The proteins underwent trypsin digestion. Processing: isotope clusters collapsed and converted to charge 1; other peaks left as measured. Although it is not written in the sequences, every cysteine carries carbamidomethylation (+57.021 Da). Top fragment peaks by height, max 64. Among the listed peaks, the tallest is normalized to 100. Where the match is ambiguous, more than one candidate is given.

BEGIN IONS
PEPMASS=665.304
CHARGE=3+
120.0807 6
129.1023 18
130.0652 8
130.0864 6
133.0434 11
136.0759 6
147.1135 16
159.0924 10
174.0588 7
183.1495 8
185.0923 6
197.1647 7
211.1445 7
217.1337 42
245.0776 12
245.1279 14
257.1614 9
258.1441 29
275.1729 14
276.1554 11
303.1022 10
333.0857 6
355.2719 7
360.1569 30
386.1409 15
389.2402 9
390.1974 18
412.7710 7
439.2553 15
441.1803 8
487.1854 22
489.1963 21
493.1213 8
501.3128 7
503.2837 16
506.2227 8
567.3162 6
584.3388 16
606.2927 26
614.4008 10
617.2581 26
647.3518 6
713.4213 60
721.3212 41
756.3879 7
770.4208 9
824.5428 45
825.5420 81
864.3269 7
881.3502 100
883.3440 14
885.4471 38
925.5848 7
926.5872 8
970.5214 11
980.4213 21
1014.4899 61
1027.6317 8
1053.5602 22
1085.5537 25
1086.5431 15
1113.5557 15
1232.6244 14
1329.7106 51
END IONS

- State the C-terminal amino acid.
  Residue: lysine (K).

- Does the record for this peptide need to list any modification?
  No, none.

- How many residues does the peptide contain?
  Length: 16 residues.

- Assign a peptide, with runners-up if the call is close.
  #1 KILNDWDEVCDGCIEK	99%

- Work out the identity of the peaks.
  147.1135 -> y1, 276.1554 -> y2, 389.2402 -> y3, 606.2927 -> y5, 721.3212 -> y6, 881.3502 -> y7, 441.1803 -> y7++, 980.4213 -> y8, 355.2719 -> b3, 584.3388 -> b5, 770.4208 -> b6, 885.4471 -> b7, 1014.4899 -> b8, 1113.5557 -> b9, 129.1023 -> y1-H2O, 130.0864 -> y1-NH3, 258.1441 -> y2-H2O, 864.3269 -> y7-NH3, 567.3162 -> b5-NH3, 333.0857 -> internal CDG, 493.1213 -> internal CDGC, 133.0434 -> imm(C(cam)), 159.0924 -> imm(W)